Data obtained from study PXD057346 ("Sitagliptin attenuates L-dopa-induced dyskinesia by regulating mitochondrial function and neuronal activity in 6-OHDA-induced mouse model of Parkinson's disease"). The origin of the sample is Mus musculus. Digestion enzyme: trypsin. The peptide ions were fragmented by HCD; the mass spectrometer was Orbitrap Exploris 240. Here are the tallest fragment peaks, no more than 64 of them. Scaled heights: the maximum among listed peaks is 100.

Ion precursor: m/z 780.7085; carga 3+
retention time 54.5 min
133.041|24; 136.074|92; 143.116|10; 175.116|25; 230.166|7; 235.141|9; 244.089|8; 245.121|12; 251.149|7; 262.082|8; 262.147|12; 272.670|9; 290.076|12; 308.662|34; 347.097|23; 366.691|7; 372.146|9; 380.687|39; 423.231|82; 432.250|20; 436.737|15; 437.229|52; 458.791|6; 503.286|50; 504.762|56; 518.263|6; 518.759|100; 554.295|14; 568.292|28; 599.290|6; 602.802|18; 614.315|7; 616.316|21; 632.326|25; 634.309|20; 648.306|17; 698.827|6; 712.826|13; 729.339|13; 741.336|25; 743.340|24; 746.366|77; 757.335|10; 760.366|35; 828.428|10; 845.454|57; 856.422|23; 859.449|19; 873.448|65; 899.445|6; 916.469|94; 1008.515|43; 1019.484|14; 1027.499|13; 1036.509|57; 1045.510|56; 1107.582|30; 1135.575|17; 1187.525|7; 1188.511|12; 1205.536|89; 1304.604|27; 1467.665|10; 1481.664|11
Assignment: [+229.1629]-RDDSGIYVC[+57.0215]EGINEAGISR - 0.99
Modified residues: a TMT 6/10/11-plex tag on the N-terminus and carbamidomethylation on C9
Explained intensity: 84%
Backbone bonds with an ion: 15 of 18
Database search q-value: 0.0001
From protein: Vascular cell adhesion protein 1 (Vcam1, P29533)
Position in protein: 571-589
Measured neutral mass: 2339.104 Da
Order not fixed by the main ion series: R1-D2, S4-G5, G16-I17
Fragment assignments: 518.76 = b7²⁺, 916.47 = y9, 136.07 = imm Y, 1205.54 = y11, 746.37 = y7, 873.45 = b6, 845.45 = a6, 1036.51 = b7, 1045.51 = y10, 437.23 = b6²⁺, 503.29 = y5, 1008.52 = a7, 380.69 = b5²⁺, 760.37 = b5, 308.66 = b3²⁺, 1107.58 = a8, 568.29 = b8²⁺, 1304.60 = y12, 175.12 = y1, 741.34 = b11²⁺, 632.33 = y6, 133.04 = imm C(cam), 743.34 = b5-NH3, 856.42 = b6-NH3, 347.10 = C[+57.0215]EG internal, 616.32 = b3, 432.25 = y4, 859.45 = y8, 648.31 = b9²⁺, 1135.58 = b8, 1019.48 = b7-NH3, 712.83 = b10²⁺, 1027.50 = y10-H2O, 729.34 = y7-NH3, 262.15 = y2, 1188.51 = y11-NH3, 245.12 = y2-NH3, 290.08 = C[+57.0215]E internal, 1481.66 = b11, 1467.67 = y13, 372.15 = NEAG internal, 244.09 = NE internal, 262.08 = C[+57.0215]E-CO internal, 251.15 = b2²⁺, 614.32 = y6-H2O, 1187.53 = y11-H2O, 230.17 = tag ion, 599.29 = b3-NH3, 899.45 = y9-NH3